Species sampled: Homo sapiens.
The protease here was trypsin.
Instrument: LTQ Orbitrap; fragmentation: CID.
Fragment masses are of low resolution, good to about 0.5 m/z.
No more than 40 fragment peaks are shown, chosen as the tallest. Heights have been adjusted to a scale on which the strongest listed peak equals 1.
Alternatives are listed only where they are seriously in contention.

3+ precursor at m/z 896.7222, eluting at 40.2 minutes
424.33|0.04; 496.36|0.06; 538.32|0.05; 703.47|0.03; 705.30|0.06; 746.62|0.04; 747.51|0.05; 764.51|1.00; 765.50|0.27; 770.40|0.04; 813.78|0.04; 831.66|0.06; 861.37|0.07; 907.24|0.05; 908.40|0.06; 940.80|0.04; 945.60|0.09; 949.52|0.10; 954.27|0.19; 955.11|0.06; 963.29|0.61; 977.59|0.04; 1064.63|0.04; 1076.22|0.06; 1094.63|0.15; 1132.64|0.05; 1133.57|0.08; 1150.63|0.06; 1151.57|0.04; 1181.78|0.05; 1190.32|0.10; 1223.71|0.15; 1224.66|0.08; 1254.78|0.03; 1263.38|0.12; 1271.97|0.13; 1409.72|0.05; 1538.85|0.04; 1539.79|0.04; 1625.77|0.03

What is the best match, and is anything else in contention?
KGFYPSDISVEWESNGQPENNYK
ID confidence: 0.99
Also possible: none found

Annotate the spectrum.
424.33 -> y_3; 496.36 -> b_4; 538.32 -> y_4; 705.30 -> b_12++; 764.51 -> y_6; 765.50 -> y_6 iso1; 908.40 -> b_8; 949.52 -> y_8; 954.27 -> b_17-H2O++; 963.29 -> b_17++; 977.59 -> b_9-H2O; 1076.22 -> b_19++; 1094.63 -> b_10; 1132.64 -> y_10-H2O; 1150.63 -> y_10; 1151.57 -> y_10 iso1; 1190.32 -> b_21++; 1223.71 -> b_11; 1224.66 -> b_11 iso1; 1263.38 -> b_22-NH3++; 1271.97 -> b_22++ or y_22-H2O++; 1409.72 -> b_12; 1538.85 -> b_13; 1539.79 -> b_13 iso1; 1625.77 -> b_14

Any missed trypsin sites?
Total missed: 1 (after K1).

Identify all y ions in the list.
y3, y4, y6, y8 and y10.

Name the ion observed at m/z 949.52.
The peak at m/z 949.52 belongs to y_8, i.e. the last 8 residues (GQPENNYK), charge 1+.

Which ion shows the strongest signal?
m/z 764.51 is assigned as y_6, that is, the last 6 residues (PENNYK), charge 1+.